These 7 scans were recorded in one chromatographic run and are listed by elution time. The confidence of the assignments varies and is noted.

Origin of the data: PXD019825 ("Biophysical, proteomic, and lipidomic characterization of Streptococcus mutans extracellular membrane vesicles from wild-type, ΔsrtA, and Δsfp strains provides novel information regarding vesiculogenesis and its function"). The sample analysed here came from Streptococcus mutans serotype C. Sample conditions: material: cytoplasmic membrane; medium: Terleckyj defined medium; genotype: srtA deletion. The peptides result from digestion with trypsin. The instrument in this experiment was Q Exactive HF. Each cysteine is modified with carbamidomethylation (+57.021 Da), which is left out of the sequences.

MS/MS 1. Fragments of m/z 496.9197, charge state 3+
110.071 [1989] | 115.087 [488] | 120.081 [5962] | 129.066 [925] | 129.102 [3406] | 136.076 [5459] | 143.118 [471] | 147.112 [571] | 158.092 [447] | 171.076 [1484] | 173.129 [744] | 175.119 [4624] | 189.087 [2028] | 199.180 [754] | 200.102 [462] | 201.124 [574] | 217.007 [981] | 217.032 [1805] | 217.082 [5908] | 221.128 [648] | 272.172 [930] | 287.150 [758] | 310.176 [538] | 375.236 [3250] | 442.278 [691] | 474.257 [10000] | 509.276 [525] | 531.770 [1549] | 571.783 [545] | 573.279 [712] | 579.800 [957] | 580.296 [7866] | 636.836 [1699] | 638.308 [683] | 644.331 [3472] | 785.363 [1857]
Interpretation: no peptide assigned

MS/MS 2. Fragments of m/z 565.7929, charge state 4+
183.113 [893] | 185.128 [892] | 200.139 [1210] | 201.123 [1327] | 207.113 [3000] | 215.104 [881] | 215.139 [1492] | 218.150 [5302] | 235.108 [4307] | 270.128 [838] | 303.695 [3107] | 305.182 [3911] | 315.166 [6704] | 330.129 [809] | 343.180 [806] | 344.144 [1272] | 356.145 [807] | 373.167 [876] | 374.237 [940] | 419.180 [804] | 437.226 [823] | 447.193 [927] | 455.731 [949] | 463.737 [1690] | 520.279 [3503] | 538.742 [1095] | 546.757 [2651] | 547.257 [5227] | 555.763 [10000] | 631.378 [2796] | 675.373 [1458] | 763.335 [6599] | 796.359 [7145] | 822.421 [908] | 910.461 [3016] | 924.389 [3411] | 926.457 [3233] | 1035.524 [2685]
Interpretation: none found

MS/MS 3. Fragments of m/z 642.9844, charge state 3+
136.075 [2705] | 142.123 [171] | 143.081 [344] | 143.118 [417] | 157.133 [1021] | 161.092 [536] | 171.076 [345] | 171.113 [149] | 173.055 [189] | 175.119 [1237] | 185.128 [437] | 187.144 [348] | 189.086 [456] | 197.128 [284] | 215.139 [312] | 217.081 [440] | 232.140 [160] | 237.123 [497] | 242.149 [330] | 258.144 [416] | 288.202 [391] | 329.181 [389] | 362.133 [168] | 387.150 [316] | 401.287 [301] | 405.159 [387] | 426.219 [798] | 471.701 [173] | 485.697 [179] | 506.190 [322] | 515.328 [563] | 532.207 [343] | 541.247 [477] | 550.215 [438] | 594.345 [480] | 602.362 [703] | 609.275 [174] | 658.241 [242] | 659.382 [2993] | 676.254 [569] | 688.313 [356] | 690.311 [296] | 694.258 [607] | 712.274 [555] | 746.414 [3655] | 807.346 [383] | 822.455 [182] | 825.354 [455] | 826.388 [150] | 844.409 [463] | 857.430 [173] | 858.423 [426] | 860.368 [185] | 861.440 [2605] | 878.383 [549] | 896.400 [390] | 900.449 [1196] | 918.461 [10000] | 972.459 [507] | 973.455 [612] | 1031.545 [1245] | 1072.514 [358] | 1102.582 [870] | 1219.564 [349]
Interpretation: unassigned

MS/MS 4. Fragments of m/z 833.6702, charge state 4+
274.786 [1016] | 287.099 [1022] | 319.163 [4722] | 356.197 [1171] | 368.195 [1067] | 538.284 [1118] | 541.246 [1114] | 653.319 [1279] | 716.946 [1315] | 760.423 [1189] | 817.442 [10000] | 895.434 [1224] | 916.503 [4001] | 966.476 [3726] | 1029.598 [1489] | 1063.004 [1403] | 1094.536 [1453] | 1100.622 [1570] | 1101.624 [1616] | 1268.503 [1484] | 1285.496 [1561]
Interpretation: unknown

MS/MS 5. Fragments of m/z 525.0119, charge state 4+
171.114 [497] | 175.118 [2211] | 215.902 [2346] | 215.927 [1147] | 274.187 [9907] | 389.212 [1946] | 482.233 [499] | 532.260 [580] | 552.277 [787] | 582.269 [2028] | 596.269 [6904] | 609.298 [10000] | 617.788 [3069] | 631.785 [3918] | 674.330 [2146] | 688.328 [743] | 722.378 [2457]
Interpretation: no peptide assigned

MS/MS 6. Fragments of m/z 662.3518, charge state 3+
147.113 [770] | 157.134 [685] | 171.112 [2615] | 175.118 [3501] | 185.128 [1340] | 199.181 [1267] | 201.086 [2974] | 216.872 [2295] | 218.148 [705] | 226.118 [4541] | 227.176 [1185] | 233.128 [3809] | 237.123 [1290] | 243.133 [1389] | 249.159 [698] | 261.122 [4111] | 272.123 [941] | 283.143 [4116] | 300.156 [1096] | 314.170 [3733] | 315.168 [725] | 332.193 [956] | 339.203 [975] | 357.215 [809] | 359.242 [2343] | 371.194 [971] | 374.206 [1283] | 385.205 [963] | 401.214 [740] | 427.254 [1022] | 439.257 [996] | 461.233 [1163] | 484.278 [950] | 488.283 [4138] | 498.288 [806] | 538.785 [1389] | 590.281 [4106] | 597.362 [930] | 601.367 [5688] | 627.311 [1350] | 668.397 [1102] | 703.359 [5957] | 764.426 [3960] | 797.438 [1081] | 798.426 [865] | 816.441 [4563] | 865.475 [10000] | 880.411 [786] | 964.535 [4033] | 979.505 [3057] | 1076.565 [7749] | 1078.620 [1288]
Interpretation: none found
Seems to contain ions of: VAEALLAELPYILEENAK (3+), giving y1 147.113, b2 171.112, y2 218.148, b3 300.156, y3 332.193, b4 371.194, y4 461.233, b5 484.278, y5 590.281, b6 597.362, b7 668.397, y6 703.359, b8 797.438, y7 816.441, y8 979.505, y9 1076.565

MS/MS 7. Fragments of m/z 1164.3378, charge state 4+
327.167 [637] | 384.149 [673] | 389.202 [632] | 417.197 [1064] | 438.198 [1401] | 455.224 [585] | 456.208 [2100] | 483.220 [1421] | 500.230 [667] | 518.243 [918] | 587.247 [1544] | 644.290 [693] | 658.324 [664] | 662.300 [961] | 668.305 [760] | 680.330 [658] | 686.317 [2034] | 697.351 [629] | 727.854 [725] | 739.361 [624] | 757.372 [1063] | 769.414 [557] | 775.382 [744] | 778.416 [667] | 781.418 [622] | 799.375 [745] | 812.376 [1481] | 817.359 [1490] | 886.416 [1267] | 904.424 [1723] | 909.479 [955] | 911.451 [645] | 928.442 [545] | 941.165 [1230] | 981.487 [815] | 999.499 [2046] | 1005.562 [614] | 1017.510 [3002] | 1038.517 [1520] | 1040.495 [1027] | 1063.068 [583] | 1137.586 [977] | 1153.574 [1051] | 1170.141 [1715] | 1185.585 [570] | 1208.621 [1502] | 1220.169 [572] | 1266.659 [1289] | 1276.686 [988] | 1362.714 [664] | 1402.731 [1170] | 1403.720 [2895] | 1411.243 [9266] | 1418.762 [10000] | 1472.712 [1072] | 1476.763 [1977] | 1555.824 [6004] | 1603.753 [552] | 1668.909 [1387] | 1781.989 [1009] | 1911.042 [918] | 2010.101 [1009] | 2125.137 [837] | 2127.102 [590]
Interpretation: unassigned